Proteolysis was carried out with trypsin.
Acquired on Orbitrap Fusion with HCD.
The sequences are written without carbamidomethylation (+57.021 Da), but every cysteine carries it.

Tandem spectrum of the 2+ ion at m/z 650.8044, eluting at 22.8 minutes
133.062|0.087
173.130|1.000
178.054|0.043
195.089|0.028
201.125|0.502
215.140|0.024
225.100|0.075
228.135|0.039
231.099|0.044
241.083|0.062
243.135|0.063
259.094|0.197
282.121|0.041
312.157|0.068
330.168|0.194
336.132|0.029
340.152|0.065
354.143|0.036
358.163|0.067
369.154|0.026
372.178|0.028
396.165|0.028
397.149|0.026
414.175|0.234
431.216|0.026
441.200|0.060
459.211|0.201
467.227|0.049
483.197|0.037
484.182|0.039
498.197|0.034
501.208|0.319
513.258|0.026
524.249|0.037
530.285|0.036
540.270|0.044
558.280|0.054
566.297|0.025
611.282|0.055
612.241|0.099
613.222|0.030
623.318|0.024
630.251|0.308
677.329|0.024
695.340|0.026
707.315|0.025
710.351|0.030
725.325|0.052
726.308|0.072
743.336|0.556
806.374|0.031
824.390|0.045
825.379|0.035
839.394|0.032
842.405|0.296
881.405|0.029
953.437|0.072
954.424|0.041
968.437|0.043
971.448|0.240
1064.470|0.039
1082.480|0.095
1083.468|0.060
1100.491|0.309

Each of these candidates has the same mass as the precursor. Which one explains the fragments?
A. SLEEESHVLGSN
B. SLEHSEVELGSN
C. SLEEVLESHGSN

It's C: SLEEVLESHGSN.

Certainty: 0.99
Labelled peaks: 173.130 -> a2, 743.336 -> y7, 201.125 -> b2, 501.208 -> y5, 1100.491 -> y10, 630.251 -> y6, 842.405 -> y8, 971.448 -> y9, 414.175 -> y4, 459.211 -> b4, 259.094 -> internal-EE, 330.168 -> b3, 612.241 -> y6-H2O, 1082.480 -> y10-H2O, 133.062 -> y1, 225.100 -> internal-SH, 726.308 -> y7-NH3, 953.437 -> y9-H2O, 312.157 -> b3-H2O, 358.163 -> internal-EEV, 340.152 -> internal-EEV-H2O, 243.135 -> internal-LE, 241.083 -> internal-EE-H2O, 1083.468 -> y10-NH3, 441.200 -> b4-H2O, 558.280 -> b5, 725.325 -> y7-H2O, 467.227 -> internal-LESH, 824.390 -> y8-H2O, 231.099 -> internal-EE-CO, 540.270 -> b5-H2O, 954.424 -> y9-NH3, 282.121 -> internal-SHG, 484.182 -> y5-NH3, 483.197 -> y5-H2O, 530.285 -> a5, 354.143 -> internal-ESH, 825.379 -> y8-NH3, 613.222 -> y6-NH3, 336.132 -> internal-ESH-H2O, 372.178 -> internal-LEE, 396.165 -> y4-H2O, 195.089 -> internal-HG, 369.154 -> internal-SHGS, 397.149 -> y4-NH3, 431.216 -> a4, 215.140 -> internal-LE-CO